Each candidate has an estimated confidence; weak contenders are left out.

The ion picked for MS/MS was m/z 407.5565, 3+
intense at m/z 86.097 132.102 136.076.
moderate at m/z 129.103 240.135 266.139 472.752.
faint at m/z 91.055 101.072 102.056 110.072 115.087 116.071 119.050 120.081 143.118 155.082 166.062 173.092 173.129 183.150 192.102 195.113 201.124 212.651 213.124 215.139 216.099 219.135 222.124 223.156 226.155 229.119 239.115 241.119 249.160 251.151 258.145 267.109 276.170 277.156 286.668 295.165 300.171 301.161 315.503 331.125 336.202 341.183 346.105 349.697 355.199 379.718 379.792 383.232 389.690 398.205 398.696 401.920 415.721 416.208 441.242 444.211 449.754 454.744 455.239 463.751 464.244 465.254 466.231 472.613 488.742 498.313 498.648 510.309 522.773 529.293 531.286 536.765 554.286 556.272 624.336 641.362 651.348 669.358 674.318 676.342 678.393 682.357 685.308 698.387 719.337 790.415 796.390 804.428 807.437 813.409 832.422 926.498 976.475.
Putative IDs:
- KEPKSQDIYL (prob. 0.99)
Mods: none
Matched intensity: 53%
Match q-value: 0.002
Protein match: Large ribosomal subunit protein eL18 (RPL18, Q07020)
Residues: 16-25
Species: Homo sapiens
Precursor neutral mass: 1219.648 Da
Fragment annotation: 136.076 -> Y immonium, 86.097 -> L/I immonium, 132.102 -> y1, 240.135 -> b2-H2O, 556.272 -> internal-PKSQD, 669.358 -> internal-PKSQDI, 813.409 -> b7, 398.696 -> b7-NH3++, 201.124 -> internal-DI-CO, 226.155 -> internal-PK, 463.751 -> b8++, 258.145 -> b2, 926.498 -> b8, 295.165 -> y2, 455.239 -> b8-NH3++, 102.056 -> E immonium, 241.119 -> b2-NH3, 331.125 -> internal-SQD, 216.099 -> internal-SQ, 698.387 -> b6, 101.072 -> Q immonium, 398.205 -> b7-H2O++, 444.211 -> internal-SQDI, 355.199 -> b3, 454.744 -> b8-H2O++, 341.183 -> b6-NH3++, 277.156 -> b5-NH3++, 229.119 -> internal-DI, 349.697 -> b6++, 536.765 -> b9-NH3++, 796.390 -> b7-NH3

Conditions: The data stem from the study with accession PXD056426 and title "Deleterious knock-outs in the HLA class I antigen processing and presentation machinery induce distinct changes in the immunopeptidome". Taxonomy: Homo sapiens. Sample conditions: strain: HAP1; material: cultured cells; extract: HLA class I immunopeptides (W6/32 immunoprecipitation). The analysis was done without digesting the sample with a protease. Acquired on Q Exactive HF with HCD.